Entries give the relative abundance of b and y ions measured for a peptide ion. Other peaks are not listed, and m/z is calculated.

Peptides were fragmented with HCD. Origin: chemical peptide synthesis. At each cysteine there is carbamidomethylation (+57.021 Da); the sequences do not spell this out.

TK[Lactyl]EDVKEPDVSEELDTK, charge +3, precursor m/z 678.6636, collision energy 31
147.113 100 y1
248.160 62 y2
302.171 94 b2
363.187 11 y3
411.198 4 y7 2+
431.214 18 b3
451.727 2 b7 2+
460.732 2 y8 2+
518.246 45 y9 2+
546.241 22 b4
557.767 4 b9 2+
566.772 16 y10 2+
605.314 24 y5
631.293 48 y11 2+
645.309 13 b5
695.341 6 y12 2+
715.338 2 b12 2+
734.357 10 y6
744.875 14 y13 2+
802.388 24 y14 2+
821.389 51 y7
866.910 27 y15 2+
893.915 4 b15 2+
902.447 15 b7
920.457 12 y8
966.968 2 y16 2+
1035.484 25 y9
1114.526 8 b9
1132.537 62 y10
1261.579 2 y11
1389.674 8 y12

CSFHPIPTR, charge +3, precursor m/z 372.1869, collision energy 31
175.119 45 y1
187.113 12 y3 2+
248.070 1 b2
266.602 1 b4 2+
276.167 5 y2
292.182 5 y5 2+
315.129 3 b5 2+
360.711 5 y6 2+
373.219 100 y3
395.138 1 b3
434.245 3 y7 2+
477.761 3 y8 2+
486.303 2 y4
532.197 7 b4
583.356 25 y5
629.250 1 b5
720.415 2 y6
742.334 1 b6

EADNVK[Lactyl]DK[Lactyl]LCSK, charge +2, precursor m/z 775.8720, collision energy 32
147.113 82 y1
201.087 32 b2
234.145 96 y2
316.114 100 b3
430.157 55 b4
529.225 44 b5
579.288 2 b9 2+
675.832 3 y10 2+
729.341 18 b6
1157.568 3 b9

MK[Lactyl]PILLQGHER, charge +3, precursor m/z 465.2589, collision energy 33
175.119 24 y1
221.114 6 y3 2+
249.625 3 y4 2+
304.162 9 y2
313.654 2 y5 2+
332.164 34 b2
370.196 8 y6 2+
426.738 12 y7 2+
441.220 9 y3
483.280 6 y8 2+
498.242 54 y4
531.806 12 y9 2+
542.301 9 b4
626.300 58 y5
655.385 8 b5
739.385 62 y6
852.469 100 y7
965.553 22 y8
1062.605 3 y9